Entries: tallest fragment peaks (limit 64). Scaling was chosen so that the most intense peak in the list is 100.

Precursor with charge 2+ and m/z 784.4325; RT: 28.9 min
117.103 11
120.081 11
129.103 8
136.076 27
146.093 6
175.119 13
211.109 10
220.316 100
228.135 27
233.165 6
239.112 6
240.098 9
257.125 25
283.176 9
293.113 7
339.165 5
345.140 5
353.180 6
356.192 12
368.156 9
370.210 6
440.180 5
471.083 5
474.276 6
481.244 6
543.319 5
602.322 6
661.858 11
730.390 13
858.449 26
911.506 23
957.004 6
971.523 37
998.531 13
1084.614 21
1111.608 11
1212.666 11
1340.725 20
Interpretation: VQQQIIQQQLS[Formyl]AR
P(correct): 85%
Close rivals: n/a
Mods: formylation on S11
Matched intensity: 46%
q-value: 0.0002
From protein: Alveolin domain containing intermediate filament IMC1 (BN1205_024030, A0A0F7V263)
Organism: Toxoplasma gondii
Observed mass: 1566.850 Da
Order not fixed by the main ion series: V1-Q2, L10-A12
Ion assignments:
117.103 11 unassigned
120.081 11 unassigned
129.103 8 unassigned
136.076 27 unassigned
146.093 6 unassigned
175.119 13 y1
211.109 10 b2-17
220.316 100 unassigned
228.135 27 b2
233.165 6 unassigned
239.112 6 unassigned
240.098 9 unassigned
257.125 25 int. QQ
283.176 9 unassigned
293.113 7 unassigned
339.165 5 b3-17
345.140 5 unassigned
353.180 6 unassigned
356.192 12 b3
368.156 9 unassigned
370.210 6 int. QQI
440.180 5 unassigned
471.083 5 unassigned
474.276 6 y4
481.244 6 unassigned
543.319 5 unassigned
602.322 6 y5
661.858 11 y11-18^2+
730.390 13 y6
858.449 26 y7
911.506 23 unassigned
957.004 6 unassigned
971.523 37 y8
998.531 13 unassigned
1084.614 21 y9
1111.608 11 unassigned
1212.666 11 y10
1340.725 20 y11

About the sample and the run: The analysed material came from Toxoplasma gondii RH. The proteins underwent trypsin digestion. For these measurements the instrument was Q Exactive HF and fragmentation was done by HCD.